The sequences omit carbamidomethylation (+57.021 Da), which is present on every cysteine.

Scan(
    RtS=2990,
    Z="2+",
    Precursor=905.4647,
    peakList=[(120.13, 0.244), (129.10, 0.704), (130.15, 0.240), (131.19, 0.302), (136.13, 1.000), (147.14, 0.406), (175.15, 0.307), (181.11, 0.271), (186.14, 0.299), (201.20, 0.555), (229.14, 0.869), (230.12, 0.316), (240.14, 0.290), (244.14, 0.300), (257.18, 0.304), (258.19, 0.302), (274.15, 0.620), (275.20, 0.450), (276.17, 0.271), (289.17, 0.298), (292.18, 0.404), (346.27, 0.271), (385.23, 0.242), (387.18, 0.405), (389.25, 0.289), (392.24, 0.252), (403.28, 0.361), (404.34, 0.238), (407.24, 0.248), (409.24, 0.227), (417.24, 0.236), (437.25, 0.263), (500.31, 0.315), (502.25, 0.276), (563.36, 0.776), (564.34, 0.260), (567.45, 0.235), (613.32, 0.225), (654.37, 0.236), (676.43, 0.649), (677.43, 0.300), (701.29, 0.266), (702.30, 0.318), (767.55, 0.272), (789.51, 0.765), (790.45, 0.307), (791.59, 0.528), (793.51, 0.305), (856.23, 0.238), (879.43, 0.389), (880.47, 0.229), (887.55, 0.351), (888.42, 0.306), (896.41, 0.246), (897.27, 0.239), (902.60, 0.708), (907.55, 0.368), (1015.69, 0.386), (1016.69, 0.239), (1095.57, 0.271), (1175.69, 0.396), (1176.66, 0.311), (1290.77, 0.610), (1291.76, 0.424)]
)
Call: VEYQDCLLLLCQKK
Chance of being right: 0.99
Modified residues: only the fixed ones
Molecular formula: C79H132N20O24S2
Precursor mass error: -0.9 ppm
Intensity explained: 51%
Backbone bonds with an ion: 12 of 13
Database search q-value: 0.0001
From protein: Heat shock protein 60 (A0A913XXE1)
Residues: 247-260
Precursor neutral mass: 1808.915 Da
Order taken from the database: Q12-K13
Peak labels: y1 147.14, y3 403.28, y4 563.36, y5 676.43, y6 789.51, y7 902.60, y8 1015.69, y9 1175.69, y10 1290.77, y12++ 791.59, y13++ 856.23, b2 229.14, b3 392.24, y1-H2O 129.10, y2-H2O 257.18, y3-H2O 385.23, b4-H2O 502.25, a2 201.20, precursor-H2O++ 896.41, imm(Y) 136.13, y4 M+1 564.34, y5 M+1 677.43, y6 M+1 790.45, y8 M+1 1016.69, y9 M+1 1176.66, y10 M+1 1291.76

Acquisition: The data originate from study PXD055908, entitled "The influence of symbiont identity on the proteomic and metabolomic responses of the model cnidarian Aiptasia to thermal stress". The sample comes from Exaiptasia diaphana. Experimental condition: material: host tissue fraction (symbionts removed). Protease: trypsin. Fragmentation: HCD; instrument: Orbitrap Fusion Lumos. Fragment tolerance: 0.5 m/z.